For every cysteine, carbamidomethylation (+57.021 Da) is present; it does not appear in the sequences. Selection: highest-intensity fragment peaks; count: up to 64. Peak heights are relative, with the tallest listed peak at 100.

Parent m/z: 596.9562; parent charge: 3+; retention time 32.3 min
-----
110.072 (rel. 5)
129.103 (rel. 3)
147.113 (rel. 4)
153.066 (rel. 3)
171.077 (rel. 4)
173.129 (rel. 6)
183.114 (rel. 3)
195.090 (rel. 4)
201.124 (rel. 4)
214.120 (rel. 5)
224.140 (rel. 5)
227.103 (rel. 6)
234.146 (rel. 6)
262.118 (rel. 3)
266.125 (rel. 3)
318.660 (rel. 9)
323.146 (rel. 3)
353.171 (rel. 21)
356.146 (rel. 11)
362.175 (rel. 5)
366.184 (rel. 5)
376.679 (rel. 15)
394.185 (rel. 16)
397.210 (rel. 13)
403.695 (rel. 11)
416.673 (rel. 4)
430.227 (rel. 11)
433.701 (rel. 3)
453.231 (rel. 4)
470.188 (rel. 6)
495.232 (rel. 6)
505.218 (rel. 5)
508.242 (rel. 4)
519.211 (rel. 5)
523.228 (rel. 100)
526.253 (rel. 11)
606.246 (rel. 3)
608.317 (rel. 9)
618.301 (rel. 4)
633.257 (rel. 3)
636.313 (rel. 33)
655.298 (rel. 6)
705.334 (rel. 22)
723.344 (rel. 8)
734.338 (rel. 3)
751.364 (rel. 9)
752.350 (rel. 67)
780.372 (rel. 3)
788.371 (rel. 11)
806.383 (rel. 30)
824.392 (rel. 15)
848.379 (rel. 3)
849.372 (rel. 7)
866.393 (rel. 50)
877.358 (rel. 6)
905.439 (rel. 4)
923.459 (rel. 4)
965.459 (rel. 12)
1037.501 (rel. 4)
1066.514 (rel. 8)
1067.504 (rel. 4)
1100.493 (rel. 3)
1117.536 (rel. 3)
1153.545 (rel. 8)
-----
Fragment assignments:
mz,ion
110.072,immonium H
129.103,y1-H2O
147.113,y1
173.129,int. IS-CO
183.114,int. IS-H2O
195.090,b2
201.124,int. IS
214.120,int. VN
227.103,int. PE
234.146,y2
262.118,b6(2+)
266.125,b3
318.660,b7(2+)
323.146,b4
353.171,b8-H2O(2+)
356.146,int. PEQ[Deamidated]
362.175,b8(2+)
376.679,y6(2+)
394.185,b5
397.210,y3
403.695,b9-H2O(2+)
433.701,y7(2+)
453.231,b10-H2O(2+)
470.188,int. NPEQ[Deamidated]
495.232,a6
505.218,b6-H2O
508.242,y4-H2O
519.211,int. PEQ[Deamidated]Y
523.228,b6
526.253,y4
606.246,int. PEQ[Deamidated]YS
608.317,a7
618.301,b7-H2O
636.313,b7
655.298,y5
705.334,b8-H2O
723.344,b8
734.338,y6-H2O
752.350,y6
806.383,b9-H2O
824.392,b9
848.379,y7-H2O
849.372,y7-NH3
866.393,y7
923.459,b10
965.459,y8
1037.501,b11
1066.514,y9
1117.536,b12-NH3
1153.545,y10
Peptide matches:
1. HGAGAEISTVNPEQ[Deamidated]YSK (99%)
Modified residues: deamidation on Q14; Chemical formula: C76H117N21O29; Precursor error: +7.9 ppm; Cleavages seen: 15 of 16; Residues the ladder does not order: H1-G2

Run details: The sample originates from Homo sapiens. The protease used was trypsin. Tandem mass spectra were obtained by HCD.